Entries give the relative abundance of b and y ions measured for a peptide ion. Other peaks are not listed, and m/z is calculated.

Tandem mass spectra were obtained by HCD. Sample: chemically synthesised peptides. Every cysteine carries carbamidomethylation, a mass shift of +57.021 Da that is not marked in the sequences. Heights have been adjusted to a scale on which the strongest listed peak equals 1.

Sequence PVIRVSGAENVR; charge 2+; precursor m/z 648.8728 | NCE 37
175.119 1.00 y1
197.128 0.53 b2
274.187 0.11 y2
310.213 0.07 b3
388.230 0.24 y3
455.261 0.07 b9²⁺
466.314 0.17 b4
512.283 0.10 b10²⁺
550.812 0.09 y10²⁺
588.310 0.07 y5
600.346 0.07 y11²⁺
645.331 0.18 y6
709.436 0.06 b7
732.363 0.42 y7
780.473 0.12 b8
831.432 0.39 y8
909.515 0.41 b9
1023.558 0.45 b10
1122.627 0.09 b11

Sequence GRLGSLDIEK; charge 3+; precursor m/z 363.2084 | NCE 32
147.113 0.62 y1
214.130 0.20 b2
236.137 0.02 b5²⁺
276.155 0.55 y2
292.679 0.02 b6²⁺
327.214 0.08 b3
384.235 0.27 b4
389.239 0.29 y3
471.267 1.00 b5
504.266 0.66 y4
584.352 0.09 b6
617.350 0.06 y5
699.378 0.17 b7

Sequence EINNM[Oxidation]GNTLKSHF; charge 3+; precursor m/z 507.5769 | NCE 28
166.086 0.23 y1
243.134 0.15 b2
303.145 0.17 y2
357.177 0.02 b3
366.706 0.09 y6²⁺
390.177 0.35 y3
423.727 0.07 y7²⁺
452.238 0.71 y8²⁺
518.272 0.23 y4
525.755 0.54 y9²⁺
582.777 0.59 y10²⁺
609.793 0.03 b11²⁺
639.798 1.00 y11²⁺
696.340 0.04 y12²⁺
732.404 0.11 y6
846.447 0.06 y7
903.468 0.21 y8
1050.504 0.04 y9

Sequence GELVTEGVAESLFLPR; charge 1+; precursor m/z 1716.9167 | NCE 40
175.119 0.41 y1
187.071 0.40 b2
272.172 0.96 y2
300.155 1.00 b3
385.256 0.30 y3
399.224 0.29 b4
500.271 0.25 b5
532.324 0.29 y4
629.314 0.13 b6
645.408 0.26 y5
686.336 0.33 b7
732.440 0.85 y6
785.404 0.16 b8
856.441 0.11 b9
861.483 0.12 y7
932.520 0.14 y8
985.484 0.06 b10
1031.588 0.07 y9
1072.516 0.05 b11
1088.610 0.70 y10
1217.652 0.09 y11
1318.700 0.07 y12
1530.853 0.14 y14

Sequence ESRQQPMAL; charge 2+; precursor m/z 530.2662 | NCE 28
132.102 0.27 y1
203.139 0.47 y2
217.082 0.01 b2
315.154 0.21 b5²⁺
363.680 0.59 b6²⁺
373.183 0.03 b3
429.200 0.29 b7²⁺
431.232 0.37 y4
464.719 0.47 b8²⁺
501.242 0.06 b4
629.300 1.00 b5
726.353 0.02 b6
843.451 0.03 y7
857.393 0.70 b7
928.431 0.33 b8
930.483 0.01 y8

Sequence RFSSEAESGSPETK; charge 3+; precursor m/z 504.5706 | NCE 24
147.113 0.03 y1
237.632 0.04 y4²⁺
248.160 0.11 y2
281.148 0.03 y5²⁺
304.145 0.04 b5²⁺
304.177 0.01 b2
309.658 0.01 y6²⁺
339.664 0.10 b6²⁺
353.174 0.13 y7²⁺
377.203 0.01 y3
391.209 0.05 b3
404.185 0.12 b7²⁺
417.696 0.03 y8²⁺
447.701 0.09 b8²⁺
453.214 0.02 y9²⁺
474.256 0.41 y4
476.212 0.01 b9²⁺
478.241 0.11 b4
519.728 0.01 b10²⁺
561.288 0.16 y5
607.283 1.00 b5
618.309 0.57 y6
632.776 0.01 b12²⁺
678.321 0.85 b6
683.299 0.01 b13²⁺
705.341 0.95 y7
807.363 0.43 b7
834.384 0.19 y8
894.395 0.01 b8
905.421 0.04 y9
951.417 0.02 b9
1038.449 0.02 b10

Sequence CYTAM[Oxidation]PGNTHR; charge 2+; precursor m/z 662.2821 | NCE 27
175.119 0.05 y1
324.101 0.16 b2
425.149 0.17 b3
496.186 0.06 b4
500.735 0.06 y9²⁺
643.221 0.13 b5
681.343 1.00 y6
828.378 0.20 y7
899.415 0.19 y8
1000.463 0.31 y9

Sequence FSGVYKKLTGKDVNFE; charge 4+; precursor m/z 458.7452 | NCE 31
148.060 1.00 y1
235.108 0.32 b2
292.129 0.06 b3
295.129 0.28 y2
342.199 0.01 b9³⁺
391.198 0.06 b4
403.905 0.01 b11³⁺
405.729 0.01 b7²⁺
409.172 0.01 y3
442.247 0.02 b12³⁺
462.271 0.05 b8²⁺
475.270 0.07 b13³⁺
481.261 0.01 y12³⁺
512.795 0.01 b9²⁺
513.284 0.05 b14³⁺
514.284 0.03 y13³⁺
541.306 0.07 b10²⁺
554.261 0.01 b5
562.302 0.03 y15³⁺
562.307 0.03 b15³⁺
605.353 0.03 b11²⁺
639.856 0.04 y11²⁺
662.867 0.05 b12²⁺
712.401 0.20 b13²⁺
721.388 0.01 y12²⁺
769.422 0.14 b14²⁺
770.922 0.01 y13²⁺
810.451 0.01 b7
923.535 0.01 b8
1024.583 0.01 b9

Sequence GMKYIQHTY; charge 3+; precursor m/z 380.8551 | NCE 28
182.081 0.96 y1
189.069 0.14 b2
283.129 0.30 y2
317.164 0.12 b3
420.188 0.42 y3
476.748 0.96 y7²⁺
480.242 1.00 b8²⁺
542.268 0.29 y8²⁺
548.246 0.27 y4
593.312 0.08 b5
661.330 0.30 y5
721.370 0.06 b6
824.394 0.50 y6

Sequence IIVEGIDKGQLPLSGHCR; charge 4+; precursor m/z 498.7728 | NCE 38
175.119 0.29 y1
227.175 0.37 b2
236.608 0.04 y3²⁺
265.119 0.07 y4²⁺
308.635 0.06 y5²⁺
335.150 0.09 y2
365.177 0.03 y6²⁺
413.703 0.28 y7²⁺
434.761 0.04 b8²⁺
472.209 0.09 y3
494.261 0.03 y13³⁺
529.230 0.20 y4
553.314 0.03 b16³⁺
616.262 0.71 y5
626.833 0.07 y11²⁺
729.346 0.30 y6
769.399 0.09 y14²⁺
826.399 1.00 y7
833.920 0.07 y15²⁺
883.454 0.05 y16²⁺
939.483 0.13 y8
1124.563 0.20 y10

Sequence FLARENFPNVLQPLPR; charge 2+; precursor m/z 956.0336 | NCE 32
175.119 0.74 y1
261.160 0.29 b2
272.172 0.31 y2
482.309 0.62 y4
488.298 0.34 b4
545.277 0.28 b9²⁺
731.383 0.22 b6
790.439 0.23 y13²⁺
878.452 0.32 b7
1033.615 1.00 y9
1089.548 0.28 b9
1180.684 0.22 y10
1294.727 0.38 y11
1301.700 0.29 b11
1423.769 0.30 y12
1429.759 0.67 b12

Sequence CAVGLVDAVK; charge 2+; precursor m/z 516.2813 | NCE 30
147.113 0.12 y1
232.075 0.80 b2
246.181 0.06 y2
317.218 0.09 y3
331.143 0.38 b3
388.165 0.04 b4
432.245 0.12 y4
501.249 0.04 b5
531.314 0.17 y5
644.398 0.11 y6
701.419 1.00 y7
786.381 0.03 b8
800.488 0.87 y8
871.525 0.14 y9

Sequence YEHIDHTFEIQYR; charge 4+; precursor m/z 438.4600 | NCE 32
175.119 0.42 y1
233.624 0.02 y3²⁺
293.113 0.09 b2
338.182 1.00 y2
391.505 0.03 b9³⁺
398.175 0.21 b6²⁺
430.172 0.16 b3
448.698 0.47 b7²⁺
466.241 0.80 y3
522.233 0.16 b8²⁺
543.256 0.03 b4
579.325 0.07 y4
586.754 0.43 b9²⁺
658.283 0.09 b5
708.367 0.03 y5
795.342 0.15 b6
896.390 0.10 b7
1043.458 0.03 b8
1172.501 0.07 b9

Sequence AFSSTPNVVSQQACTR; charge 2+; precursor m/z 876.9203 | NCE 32
175.119 0.03 y1
219.113 0.18 b2
276.167 0.03 y2
306.145 0.11 b3
393.177 0.01 b4
436.197 0.06 y3
494.225 0.01 b5
507.234 0.08 y4
630.312 0.16 y11²⁺
635.293 0.09 y5
680.836 0.02 y12²⁺
763.352 0.08 y6
804.389 0.01 b8
850.384 0.51 y7
903.457 0.01 b9
949.452 0.42 y8
1048.520 0.11 y9
1162.563 0.09 y10
1259.616 1.00 y11
1360.664 0.06 y12
1447.696 0.04 y13
1534.728 0.04 y14